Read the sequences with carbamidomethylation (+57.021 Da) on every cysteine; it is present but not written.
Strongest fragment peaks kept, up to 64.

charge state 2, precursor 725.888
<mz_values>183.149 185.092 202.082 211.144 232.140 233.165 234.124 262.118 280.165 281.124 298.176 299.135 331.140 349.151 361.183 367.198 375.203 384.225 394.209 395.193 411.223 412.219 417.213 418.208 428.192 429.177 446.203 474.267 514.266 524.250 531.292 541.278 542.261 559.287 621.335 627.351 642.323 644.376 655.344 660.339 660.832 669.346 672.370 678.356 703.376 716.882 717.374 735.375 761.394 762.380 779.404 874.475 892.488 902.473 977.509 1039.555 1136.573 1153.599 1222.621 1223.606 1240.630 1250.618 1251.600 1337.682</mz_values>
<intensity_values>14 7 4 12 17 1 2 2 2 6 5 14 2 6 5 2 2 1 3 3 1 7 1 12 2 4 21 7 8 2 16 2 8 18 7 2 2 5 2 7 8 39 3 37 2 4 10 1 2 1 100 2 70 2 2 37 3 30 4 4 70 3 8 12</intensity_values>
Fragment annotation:
* 183.149 = a2
* 185.092 = int. PS
* 202.082 = int. SN
* 211.144 = b2
* 232.140 = y2
* 234.124 = int. NF-CO
* 262.118 = int. NF
* 280.165 = b3-H2O
* 281.124 = int. PSN-H2O
* 298.176 = b3
* 299.135 = int. PSN
* 331.140 = int. SNF-H2O
* 349.151 = int. SNF
* 361.183 = y3
* 375.203 = int. NFI
* 384.225 = a4
* 394.209 = b4-H2O
* 395.193 = b4-NH3
* 412.219 = b4
* 446.203 = int. PSNF
* 474.267 = y4
* 531.292 = a5
* 541.278 = b5-H2O
* 542.261 = b5-NH3
* 559.287 = b5
* 621.335 = y5
* 644.376 = a6
* 655.344 = b6-NH3
* 660.339 = y6-H2O
* 660.832 = y12-NH3++
* 669.346 = y12++
* 672.370 = b6
* 678.356 = y6
* 716.882 = parent-H2O++
* 717.374 = parent-NH3++
* 761.394 = y7-H2O
* 762.380 = y7-NH3
* 779.404 = y7
* 874.475 = y8-H2O
* 892.488 = y8
* 977.509 = b9
* 1039.555 = y9
* 1136.573 = y10-NH3
* 1153.599 = y10
* 1222.621 = y11-H2O
* 1223.606 = y11-NH3
* 1240.630 = y11
* 1337.682 = y12
Candidate: LPSNFITGFLEGR (confidence 0.99)
Modified residues: none | Elemental formula: C67H103N17O19 | Calculated mass: 1449.7616 Da | Share of listed intensity explained: 92% | Bonds covered: 11 of 12 | From protein: NADH-ubiquinone oxidoreductase B14 subunit-like protein (CTHT_0023140, G0S4Q3) | Position in protein: 111-123 | Precursor neutral mass: 1449.761 Da | Stretches of unproven order: G12-R13

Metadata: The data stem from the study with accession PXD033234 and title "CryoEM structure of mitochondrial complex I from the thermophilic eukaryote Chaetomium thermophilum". The sample was prepared from Thermochaetoides thermophila. The sample: material: purified mitochondrial complex I. Enzyme: trypsin. Peptides were fragmented with HCD and the spectra were recorded on Orbitrap Fusion Lumos.